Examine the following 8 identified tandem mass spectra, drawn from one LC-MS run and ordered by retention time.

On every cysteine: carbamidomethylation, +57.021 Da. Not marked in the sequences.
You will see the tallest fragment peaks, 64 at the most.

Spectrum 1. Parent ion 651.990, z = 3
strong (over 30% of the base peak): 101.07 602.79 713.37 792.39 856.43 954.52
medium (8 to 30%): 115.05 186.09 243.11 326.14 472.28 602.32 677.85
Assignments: 472.28 y4; 954.52 y8; 677.85 y12^2+; 713.37 y13^2+ +A; 792.39 y15^2+ +SA; 856.43 y17^2+ +GA; 115.05 b2 +GG; 243.11 b3 +Q; 186.09 int(GQ); 101.07 Q immonium
Rank 1: GGQGASAASGQQPQEKPVEK, probability 90%
From protein: N-alpha-acetyltransferase 40 (BN1205_025450, B6KJA4)

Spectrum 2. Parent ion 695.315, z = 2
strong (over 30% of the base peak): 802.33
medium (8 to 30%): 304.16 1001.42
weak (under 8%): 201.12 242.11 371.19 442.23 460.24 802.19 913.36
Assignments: 304.16 y2 +ER; 802.33 y8; 1001.42 y10 +AQ; 201.12 b2 +VT; 460.24 b5 +STA; 913.36 y9-NH3; 371.19 b4-H2O; 442.23 b5-H2O
Rank 1: VTSTAQPGGGDDER, probability 90%
From protein: 26S proteasome regulatory ATPase subunit,putative (BN1205_068990, B9PN40)

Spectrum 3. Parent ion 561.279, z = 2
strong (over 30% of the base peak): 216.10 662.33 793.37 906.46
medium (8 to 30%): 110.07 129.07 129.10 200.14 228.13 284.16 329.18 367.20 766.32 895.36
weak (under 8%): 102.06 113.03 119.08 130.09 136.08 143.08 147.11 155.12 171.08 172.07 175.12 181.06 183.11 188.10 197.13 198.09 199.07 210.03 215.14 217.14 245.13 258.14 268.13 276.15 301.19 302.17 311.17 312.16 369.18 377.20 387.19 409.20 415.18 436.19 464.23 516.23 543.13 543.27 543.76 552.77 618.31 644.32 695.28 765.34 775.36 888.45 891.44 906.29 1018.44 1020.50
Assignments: 147.11 y1 +K; 276.15 y2 +E; 377.20 y3 +T; 464.23 y4 +S; 662.33 y6 +TP; 793.37 y7 +M; 906.46 y8 +L; 1020.50 y9 +N; 216.10 b2 +TN; 329.18 b3 +L; 129.10 y1-H2O; 130.09 y1-NH3; 258.14 y2-H2O; 644.32 y6-H2O; 775.36 y7-H2O; 888.45 y8-H2O; 198.09 b2-H2O; 199.07 b2-NH3; 311.17 b3-H2O; 312.16 b3-NH3; 188.10 a2; 301.19 a3; 552.77 precursor-NH3^2+; 200.14 int(NL-CO); 217.14 int(LM-CO); 228.13 int(NL); 245.13 int(LM); 387.19 int(TPST); 415.18 int(PSTE); 102.06 E immonium
Rank 1: TNLMTPSTEK, probability 99%
From protein: 3-ketoacyl-CoA reductase, putative (BN1205_019350, V4ZM35)

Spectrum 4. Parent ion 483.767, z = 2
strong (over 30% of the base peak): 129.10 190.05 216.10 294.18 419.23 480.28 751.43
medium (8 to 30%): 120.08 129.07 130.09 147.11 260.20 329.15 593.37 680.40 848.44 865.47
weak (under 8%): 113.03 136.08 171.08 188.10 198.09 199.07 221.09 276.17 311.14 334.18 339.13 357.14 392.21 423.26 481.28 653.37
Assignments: 147.11 y1 +K; 260.20 y2 +L; 423.26 y3 +Y; 480.28 y4 +G; 593.37 y5 +I; 680.40 y6 +S; 751.43 y7 +A; 865.47 y8 +N; 216.10 b2 +TN; 129.10 y1-H2O; 130.09 y1-NH3; 198.09 b2-H2O; 199.07 b2-NH3; 357.14 b4-NH3; 188.10 a2; 221.09 int(GY); 334.18 int(IGY); 136.08 Y immonium
Rank 1: TNASIGYLK, probability 99%
From protein: Myosin F (BN1205_029490, B9QML2)

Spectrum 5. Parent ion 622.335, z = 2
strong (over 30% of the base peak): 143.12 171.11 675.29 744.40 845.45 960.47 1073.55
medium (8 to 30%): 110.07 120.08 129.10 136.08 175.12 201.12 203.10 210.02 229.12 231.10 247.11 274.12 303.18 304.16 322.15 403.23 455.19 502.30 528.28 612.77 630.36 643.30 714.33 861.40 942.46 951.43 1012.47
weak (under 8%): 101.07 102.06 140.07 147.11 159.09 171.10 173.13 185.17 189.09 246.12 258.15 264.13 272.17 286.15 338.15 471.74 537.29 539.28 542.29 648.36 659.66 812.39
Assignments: 175.12 y1 +R; 304.16 y2 +E; 403.23 y3 +V; 502.30 y4 +V; 630.36 y5 +Q; 744.40 y6 +N; 845.45 y7 +T; 960.47 y8 +D; 1073.55 y9 +I; 537.29 y9^2+; 171.11 b2 +AV; 286.15 y2-H2O; 942.46 y8-H2O; 471.74 y8-H2O^2+; 528.28 y9-H2O^2+; 143.12 a2; 201.12 int(ID-CO); 229.12 int(ID); 101.07 Q immonium; 102.06 E immonium
Rank 1: AVIDTNQVVER, probability 99%
From protein: Ferlin 2 (TGRH88_069870, A0A7J6K2G0)

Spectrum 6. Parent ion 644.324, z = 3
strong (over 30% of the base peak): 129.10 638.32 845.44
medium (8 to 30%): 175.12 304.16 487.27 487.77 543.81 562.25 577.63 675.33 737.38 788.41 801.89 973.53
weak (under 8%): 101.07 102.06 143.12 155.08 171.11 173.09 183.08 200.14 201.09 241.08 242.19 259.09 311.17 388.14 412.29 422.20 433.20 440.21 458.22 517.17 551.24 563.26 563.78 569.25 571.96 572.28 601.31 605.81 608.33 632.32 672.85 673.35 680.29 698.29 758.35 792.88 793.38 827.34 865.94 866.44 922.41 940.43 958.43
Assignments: 175.12 y1 +R; 304.16 y2 +E; 433.20 y3 +E; 562.25 y4 +E; 675.33 y5 +L; 788.41 y6 +L; 845.44 y7 +G; 973.53 y8 +K; 487.27 y8^2+; 543.81 y9^2+ +L; 608.33 y10^2+ +E; 672.85 y11^2+ +E; 737.38 y12^2+ +E; 801.89 y13^2+ +E; 865.94 y14^2+ +K; 577.63 y14^3+; 601.31 y15^3+ +A; 201.09 b2 +EA; 458.22 b4 +KE; 958.43 b8; 572.28 b10^2+ +KG; 792.88 y13-H2O^2+; 793.38 y13-NH3^2+; 183.08 b2-H2O; 311.17 b3-H2O; 440.21 b4-H2O; 569.25 b5-H2O; 698.29 b6-H2O; 827.34 b7-H2O; 940.43 b8-H2O; 102.06 a1; 173.09 a2; 638.32 precursor-H2O^3+; 143.12 int(GL-CO); 171.11 int(GL); 200.14 int(AK); 241.08 int(EE-H2O); 242.19 int(LK); 259.09 int(EE); 388.14 int(EEE); 412.29 int(LKGL); 517.17 int(EEEE); 487.77 y8^2+ 13C; 673.35 y11^2+ 13C; 866.44 y14^2+ 13C
Rank 1: EAKEEEELKGLLEEER, probability 99%
From protein: Alveolin domain containing intermediate filament IMC1 (BN1205_024030, A0A0F7V263)

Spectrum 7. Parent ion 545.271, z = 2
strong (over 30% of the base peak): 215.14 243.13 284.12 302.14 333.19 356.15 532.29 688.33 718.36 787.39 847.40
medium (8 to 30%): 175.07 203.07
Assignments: 532.29 y4; 718.36 y5 +W; 847.40 y6 +E; 243.13 b2 +LE; 215.14 a2
Rank 1: LEEWPYPR, probability 90%
From protein: Serine aminopeptidase S33 domain-containing protein (TGRH88_025620, A0A7J6KBG2)

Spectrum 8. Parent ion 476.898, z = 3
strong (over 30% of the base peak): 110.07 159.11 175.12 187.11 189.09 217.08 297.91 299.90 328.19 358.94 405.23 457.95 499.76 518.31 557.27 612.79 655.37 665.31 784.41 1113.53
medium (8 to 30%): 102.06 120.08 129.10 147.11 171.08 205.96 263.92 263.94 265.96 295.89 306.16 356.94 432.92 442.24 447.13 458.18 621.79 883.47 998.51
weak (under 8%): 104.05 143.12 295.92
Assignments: 175.12 y1 +R; 306.16 y2 +M; 405.23 y3 +V; 518.31 y4 +L; 655.37 y5 +H; 328.19 y5^2+; 784.41 y6 +E; 883.47 y7 +V; 442.24 y7^2+; 998.51 y8 +D; 499.76 y8^2+; 1113.53 y9 +D; 557.27 y9^2+; 621.79 y10^2+ +E; 665.31 y11^2+ +S; 187.11 b2 +VS; 612.79 y10-H2O^2+; 159.11 a2; 189.09 int(SE-CO); 217.08 int(SE); 447.13 int(SEDD); 102.06 E immonium; 104.05 M immonium; 110.07 H immonium
Rank 1: VSEDDVEHLVMR, probability 99%
From protein: PCI domain-containing protein (BN1205_040520, B6KP08)

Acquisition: The sample analysed here came from Toxoplasma gondii RH. About 2 billion tachyzoites given 150 µM biotin for 24 h, lysed in RIPA, streptavidin magnetic bead enrichment, on-bead trypsin digestion, C18 desalting; nano-UPLC C18 30-min gradient, Q Exactive DDA top-20 HCD, positive mode. Sample conditions: strain: RH Δku80 TATi; material: tachyzoites; treatment: biotin; dose: 150 µM; time: 24 h; medium: ED1 medium in human foreskin fibroblasts; extract: streptavidin pulldown. The protease here was trypsin. The peptides were measured on Q Exactive.